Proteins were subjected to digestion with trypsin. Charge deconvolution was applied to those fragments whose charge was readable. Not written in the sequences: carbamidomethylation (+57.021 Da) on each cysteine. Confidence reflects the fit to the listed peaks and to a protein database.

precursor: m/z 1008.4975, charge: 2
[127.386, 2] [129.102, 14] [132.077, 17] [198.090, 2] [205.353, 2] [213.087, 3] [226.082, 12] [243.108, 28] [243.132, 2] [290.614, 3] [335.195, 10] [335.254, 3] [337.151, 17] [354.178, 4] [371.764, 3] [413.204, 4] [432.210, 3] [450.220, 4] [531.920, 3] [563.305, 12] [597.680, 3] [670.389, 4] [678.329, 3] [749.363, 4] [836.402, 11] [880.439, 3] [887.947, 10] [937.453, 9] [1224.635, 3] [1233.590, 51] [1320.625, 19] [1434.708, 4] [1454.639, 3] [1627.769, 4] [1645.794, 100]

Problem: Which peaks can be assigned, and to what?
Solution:
  335.195 y3 +TSK
  450.220 y4 +D
  563.305 y5 +L
  678.329 y6 +D
  749.363 y7 +A
  836.402 y8 +S
  937.453 y9 +T
  1233.590 y12 +PQA
  1320.625 y13 +S
  1645.794 y16 +PDL
  243.108 b2 +NQ
  880.439 b8
  129.102 y1-H2O
  432.210 y4-H2O
  1627.769 y16-H2O
  226.082 b2-NH3
  354.178 b3-NH3
  213.087 int. PD
  413.204 int. PDLS

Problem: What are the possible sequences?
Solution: NQKPDLSPQATSADLDTSK (very high)

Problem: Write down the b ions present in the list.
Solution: b2 and b8.